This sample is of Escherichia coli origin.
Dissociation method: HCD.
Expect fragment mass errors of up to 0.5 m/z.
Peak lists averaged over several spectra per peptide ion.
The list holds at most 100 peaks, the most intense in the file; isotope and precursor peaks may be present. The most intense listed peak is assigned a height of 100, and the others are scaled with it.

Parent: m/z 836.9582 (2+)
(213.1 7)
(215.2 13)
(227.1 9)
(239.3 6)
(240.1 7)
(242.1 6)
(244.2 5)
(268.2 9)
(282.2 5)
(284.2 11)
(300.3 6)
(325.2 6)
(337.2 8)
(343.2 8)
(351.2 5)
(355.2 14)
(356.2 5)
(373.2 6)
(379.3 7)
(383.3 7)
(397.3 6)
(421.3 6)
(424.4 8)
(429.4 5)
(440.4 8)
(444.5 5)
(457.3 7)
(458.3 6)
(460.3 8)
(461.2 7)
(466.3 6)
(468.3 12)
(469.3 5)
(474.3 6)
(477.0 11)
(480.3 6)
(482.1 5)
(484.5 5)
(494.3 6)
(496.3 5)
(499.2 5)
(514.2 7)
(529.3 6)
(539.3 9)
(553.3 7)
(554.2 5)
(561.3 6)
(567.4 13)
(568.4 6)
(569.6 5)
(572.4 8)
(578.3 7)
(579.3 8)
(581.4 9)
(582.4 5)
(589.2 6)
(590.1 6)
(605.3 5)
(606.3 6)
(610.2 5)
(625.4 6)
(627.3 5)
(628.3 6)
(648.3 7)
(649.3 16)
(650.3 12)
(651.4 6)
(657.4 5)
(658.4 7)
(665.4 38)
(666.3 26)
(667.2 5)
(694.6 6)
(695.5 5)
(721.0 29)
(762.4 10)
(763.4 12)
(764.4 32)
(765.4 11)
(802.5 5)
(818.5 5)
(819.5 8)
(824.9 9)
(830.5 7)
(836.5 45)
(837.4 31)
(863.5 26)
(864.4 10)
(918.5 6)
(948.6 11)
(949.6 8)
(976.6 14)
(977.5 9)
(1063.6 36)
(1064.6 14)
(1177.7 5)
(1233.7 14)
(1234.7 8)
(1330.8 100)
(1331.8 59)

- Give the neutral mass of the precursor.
  1671.902 Da, obtained as 2 × (m/z − 1.00728).

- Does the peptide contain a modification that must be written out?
  Negative.

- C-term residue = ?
  Arginine, i.e. R.

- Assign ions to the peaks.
  421.3,y3 +MDR
665.4,y5 +PF
764.4,y6 +V
863.5,y7 +V
976.6,y8 +L
1063.6,y9 +S
1233.7,y11 +GL
1330.8,y12 +P
215.2,b2 +TL
343.2,b3 +Q
440.4,b4 +P
648.3,y5-NH3
721.0,y13-H2O^2
325.2,b3-H2O
480.3,b5-NH3
765.4,y6 M+1
864.4,y7 M+1
977.5,y8 M+1
1064.6,y9 M+1
1234.7,y11 M+1
1331.8,y12 M+1

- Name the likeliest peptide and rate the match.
  #1 TLQPGLSLVVPFMDR 99%

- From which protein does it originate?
  Protein QmcA (qmcA, P0AA53), residues 40 to 54.

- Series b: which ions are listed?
  b2, b3 and b4.

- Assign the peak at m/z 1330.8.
  The ion at m/z 1330.8 is y12, corresponding to the last 12 residues (PGLSLVVPFMDR), charge 1+.